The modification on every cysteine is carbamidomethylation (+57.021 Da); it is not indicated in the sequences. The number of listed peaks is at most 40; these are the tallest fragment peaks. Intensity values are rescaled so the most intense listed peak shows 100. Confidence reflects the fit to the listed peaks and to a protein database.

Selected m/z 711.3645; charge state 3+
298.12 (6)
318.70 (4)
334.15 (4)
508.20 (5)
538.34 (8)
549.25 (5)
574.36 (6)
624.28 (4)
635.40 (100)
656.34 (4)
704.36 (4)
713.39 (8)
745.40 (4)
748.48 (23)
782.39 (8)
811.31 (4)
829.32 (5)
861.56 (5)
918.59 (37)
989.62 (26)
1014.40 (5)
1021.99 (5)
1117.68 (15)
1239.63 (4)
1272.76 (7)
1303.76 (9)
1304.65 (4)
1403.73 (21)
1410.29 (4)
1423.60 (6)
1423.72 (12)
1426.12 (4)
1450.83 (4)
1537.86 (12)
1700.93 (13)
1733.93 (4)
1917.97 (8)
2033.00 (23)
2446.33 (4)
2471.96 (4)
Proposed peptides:
* VDGCYSFWQAGLLPLLHR - secure, 99%
Mass error: +2.0 ppm
Matched intensity: 69%
Source protein: Protein farnesyltransferase subunit beta (Fntb, Q8K2I1)
Protein positions: 296-313
Organism: Mus musculus
Peptide ends: one end was not made by the enzyme
Order taken from the database: G3-C4, L15-R18
Marked peaks: 334.15 internal FW; 538.34 y4+; 549.25 internal SFWQ; 635.40 y5+; 748.48 y6+; 811.31 b7-H2O+; 829.32 b7+; 861.56 y7+; 918.59 y8+; 989.62 y9+; 1117.68 y10+; 1303.76 y11+; 1450.83 y12+; 1537.86 y13+; 1700.93 y14+; 1917.97 y16+; 2033.00 y17+

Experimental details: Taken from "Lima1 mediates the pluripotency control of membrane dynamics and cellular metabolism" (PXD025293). Material from Mus musculus was analysed. The protein sample was treated with trypsin for digestion. MS/MS acquired on timsTOF Pro. These are deconvoluted peaks, so an ion of higher charge, the precursor included, can appear at its 1+ m/z.